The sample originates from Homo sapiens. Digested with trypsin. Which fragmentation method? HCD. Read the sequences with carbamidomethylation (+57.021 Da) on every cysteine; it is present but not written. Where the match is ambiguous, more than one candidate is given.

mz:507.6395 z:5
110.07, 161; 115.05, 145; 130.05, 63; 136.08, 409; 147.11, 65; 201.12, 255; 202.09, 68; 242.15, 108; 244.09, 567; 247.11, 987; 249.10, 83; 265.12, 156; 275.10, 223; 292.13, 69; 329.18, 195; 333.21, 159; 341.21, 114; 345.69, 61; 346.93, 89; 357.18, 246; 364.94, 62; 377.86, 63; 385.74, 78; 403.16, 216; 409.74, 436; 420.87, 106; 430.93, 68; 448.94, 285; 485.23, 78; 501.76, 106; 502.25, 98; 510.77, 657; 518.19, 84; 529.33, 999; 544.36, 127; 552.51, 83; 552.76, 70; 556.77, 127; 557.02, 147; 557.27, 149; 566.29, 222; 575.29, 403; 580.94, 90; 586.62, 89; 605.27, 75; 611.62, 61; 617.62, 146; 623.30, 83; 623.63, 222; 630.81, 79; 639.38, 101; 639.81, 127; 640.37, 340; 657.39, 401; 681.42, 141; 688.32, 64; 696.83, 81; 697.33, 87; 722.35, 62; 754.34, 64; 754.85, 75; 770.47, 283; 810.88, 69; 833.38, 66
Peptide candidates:
* EYQDLQHLDNEESDHHQLRK (prob. 0.99)
Modified residues: none
Formula: C106H160N34O39
Calculated monoisotopic mass: 2533.1582 Da
Intensity explained: 39%
Bond coverage: 11 of 19
Protein: Asialoglycoprotein receptor 1 (ASGR1, P07306)
Protein positions: 4-23
Species: Homo sapiens
Neutral mass: 2533.161 Da
Order not fixed by the main ion series: E1-Q6, S13-D14, Q17-R19
Fragment assignments:
110.07, 161 = immonium H; 115.05, 145 = ?; 130.05, 63 = ?; 136.08, 409 = immonium Y; 147.11, 65 = y1; 201.12, 255 = ?; 202.09, 68 = ?; 242.15, 108 = ?; 244.09, 567 = ?; 247.11, 987 = ?; 249.10, 83 = ?; 265.12, 156 = a2; 275.10, 223 = b2-H2O; 292.13, 69 = ?; 329.18, 195 = ?; 333.21, 159 = ?; 341.21, 114 = y5(2+); 345.69, 61 = ?; 346.93, 89 = ?; 357.18, 246 = internal-QDL; 364.94, 62 = ?; 377.86, 63 = ?; 385.74, 78 = ?; 403.16, 216 = b3-H2O; 409.74, 436 = y6(2+); 420.87, 106 = ?; 430.93, 68 = ?; 448.94, 285 = ?; 485.23, 78 = internal-QDLQ; 501.76, 106 = y8-H2O(2+); 502.25, 98 = y8-NH3(2+); 510.77, 657 = y8(2+); 518.19, 84 = b4-H2O; 529.33, 999 = ?; 544.36, 127 = y4; 552.51, 83 = ?; 552.76, 70 = ?; 556.77, 127 = ?; 557.02, 147 = ?; 557.27, 149 = ?; 566.29, 222 = y9-H2O(2+); 575.29, 403 = y9(2+); 580.94, 90 = ?; 586.62, 89 = y14(3+); 605.27, 75 = ?; 611.62, 61 = ?; 617.62, 146 = ?; 623.30, 83 = ?; 623.63, 222 = ?; 630.81, 79 = y10-H2O(2+); 639.38, 101 = ?; 639.81, 127 = y10(2+); 640.37, 340 = ?; 657.39, 401 = ?; 681.42, 141 = y5; 688.32, 64 = y11-NH3(2+); 696.83, 81 = y11(2+); 697.33, 87 = y11(2+) M+1; 722.35, 62 = ?; 754.34, 64 = y12(2+); 754.85, 75 = ?; 770.47, 283 = ?; 810.88, 69 = y13(2+); 833.38, 66 = ?